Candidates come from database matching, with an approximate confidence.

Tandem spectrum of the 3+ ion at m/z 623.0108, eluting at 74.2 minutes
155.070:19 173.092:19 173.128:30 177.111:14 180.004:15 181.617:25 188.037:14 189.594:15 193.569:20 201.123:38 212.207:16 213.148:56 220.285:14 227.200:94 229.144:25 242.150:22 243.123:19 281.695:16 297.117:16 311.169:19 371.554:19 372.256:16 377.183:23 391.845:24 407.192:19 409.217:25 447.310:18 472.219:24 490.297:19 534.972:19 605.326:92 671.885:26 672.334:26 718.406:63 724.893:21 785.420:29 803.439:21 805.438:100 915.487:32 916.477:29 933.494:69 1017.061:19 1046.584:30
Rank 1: TATFSISILQSLDTTLR - highly likely, 90%
Mods: none | Precursor mass error: +0.4 ppm | Explained intensity: 39% | Protein: Eukaryotic initiation factor 4A-III (CG7483, Q9VHS8) | Location: 77-93 | Protein's organism: Drosophila melanogaster | Observed mass: 1866.011 Da
Peak labels: 173.092 b2; 407.192 int. ATFS; 490.297 y4; 605.326 y5; 671.885 y12-NH3++; 718.406 y6; 805.438 y7; 915.487 y8-H2O; 916.477 y8-NH3; 933.494 y8; 1046.584 y9

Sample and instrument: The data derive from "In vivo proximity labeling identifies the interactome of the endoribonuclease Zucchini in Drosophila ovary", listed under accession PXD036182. Species of origin: Drosophila melanogaster. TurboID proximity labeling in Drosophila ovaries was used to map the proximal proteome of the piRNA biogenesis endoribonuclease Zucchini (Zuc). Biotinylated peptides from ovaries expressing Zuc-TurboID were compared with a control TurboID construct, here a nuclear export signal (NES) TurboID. The sample: material: ovary; extract: streptavidin-enriched biotinylated peptides. Proteins were proteolysed with trypsin. Mass spectrometer: Orbitrap Eclipse. Fragmentation method: HCD.